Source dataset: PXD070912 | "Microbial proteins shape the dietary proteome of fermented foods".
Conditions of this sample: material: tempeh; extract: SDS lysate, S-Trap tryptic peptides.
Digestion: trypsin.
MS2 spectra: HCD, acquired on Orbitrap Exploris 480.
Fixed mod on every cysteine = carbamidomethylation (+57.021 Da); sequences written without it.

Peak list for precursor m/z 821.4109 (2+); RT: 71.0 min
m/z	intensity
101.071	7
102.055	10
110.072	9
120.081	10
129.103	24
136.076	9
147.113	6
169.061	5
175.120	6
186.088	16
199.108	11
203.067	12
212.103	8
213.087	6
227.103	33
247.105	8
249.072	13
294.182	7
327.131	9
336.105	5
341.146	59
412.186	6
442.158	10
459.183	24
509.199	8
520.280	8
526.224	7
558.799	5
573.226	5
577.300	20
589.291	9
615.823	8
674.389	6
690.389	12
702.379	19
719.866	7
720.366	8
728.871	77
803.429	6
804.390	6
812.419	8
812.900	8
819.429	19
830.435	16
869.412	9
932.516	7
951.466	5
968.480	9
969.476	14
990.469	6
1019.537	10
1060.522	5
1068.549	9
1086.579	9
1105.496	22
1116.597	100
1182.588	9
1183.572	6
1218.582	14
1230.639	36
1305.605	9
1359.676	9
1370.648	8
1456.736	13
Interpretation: ANPENPSIELGPEFK
Match probability: 99%
Elemental formula: C73H112N18O25
Mass error: +1.6 ppm
Bonds covered: 12 of 14
Observed mass: 1640.807 Da
Matched peaks: 102.055: imm E; 120.081: imm F; 129.103: y1-H2O; 147.113: y1; 169.061: b2-NH3; 186.088: b2; 199.108: internal-PE-CO; 212.103: internal-NP; 227.103: internal-PE; 294.182: y2; 341.146: internal-NPE; 412.186: b4; 509.199: b5-NH3; 520.280: y4; 526.224: b5; 558.799: y10++; 577.300: y5; 615.823: y11++; 690.389: y6; 719.866: y13-H2O++; 720.366: y13-NH3++; 728.871: y13++; 812.900: precursor-NH3++; 819.429: y7; 932.516: y8; 1019.537: y9; 1116.597: y10; 1230.639: y11; 1359.676: y12; 1456.736: y13